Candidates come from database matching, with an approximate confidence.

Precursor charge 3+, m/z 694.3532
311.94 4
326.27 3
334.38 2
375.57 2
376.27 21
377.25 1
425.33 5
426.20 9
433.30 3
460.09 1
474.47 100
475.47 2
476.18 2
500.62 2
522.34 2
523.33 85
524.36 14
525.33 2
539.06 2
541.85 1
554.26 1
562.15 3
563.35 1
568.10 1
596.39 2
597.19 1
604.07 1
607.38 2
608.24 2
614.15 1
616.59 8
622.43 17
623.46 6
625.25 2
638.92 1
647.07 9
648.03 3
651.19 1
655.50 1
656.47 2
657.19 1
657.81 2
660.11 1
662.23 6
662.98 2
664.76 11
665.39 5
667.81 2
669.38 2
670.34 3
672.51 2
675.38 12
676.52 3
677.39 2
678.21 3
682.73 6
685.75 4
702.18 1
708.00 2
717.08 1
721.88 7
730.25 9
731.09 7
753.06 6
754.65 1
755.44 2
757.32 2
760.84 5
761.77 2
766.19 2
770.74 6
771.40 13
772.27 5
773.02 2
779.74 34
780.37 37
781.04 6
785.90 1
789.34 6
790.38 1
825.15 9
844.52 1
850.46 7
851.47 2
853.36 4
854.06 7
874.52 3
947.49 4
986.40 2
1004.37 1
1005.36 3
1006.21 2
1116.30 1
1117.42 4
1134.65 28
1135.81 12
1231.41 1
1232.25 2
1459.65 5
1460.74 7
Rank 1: FEGVELNTDEPPMVFK[+229.1629] (very strong, 99%)
Mods: a TMT 6/10/11-plex tag on K16
Formula: C92[13C]4H146N19[15N]O29S
Calculated mass: 2080.0390 Da
Precursor mass error: -0.6 ppm
Residues whose order the peaks leave open: F1-G3, T8-D9
Assignments: 376.27: y1, 523.33: y2, 622.43: y3, 850.46: y5, 426.20: y5++, 947.49: y6, 474.47: y6++, 647.07: y9++, 825.15: y12++, 874.52: y13++, 433.30: b4, 562.15: b5, 675.38: b6, 789.34: b7, 1005.36: b9, 1134.65: b10, 664.76: b12++, 1459.65: b13, 730.25: b13++, 779.74: b14++, 853.36: b15++, 771.40: b7-H2O, 1117.42: b10-NH3, 607.38: b11-H2O++, 377.25: y1 iso1, 524.36: y2 iso1, 623.46: y3 iso1, 676.52: b6 iso1, 790.38: b7 iso1, 851.47: y5 iso1, 1006.21: b9 iso1, 1135.81: b10 iso1

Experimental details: Species in the dataset: Homo sapiens and Mus musculus. For digestion, trypsin was used. The fragmentation method was CID. Fragment tolerance: 0.5 m/z.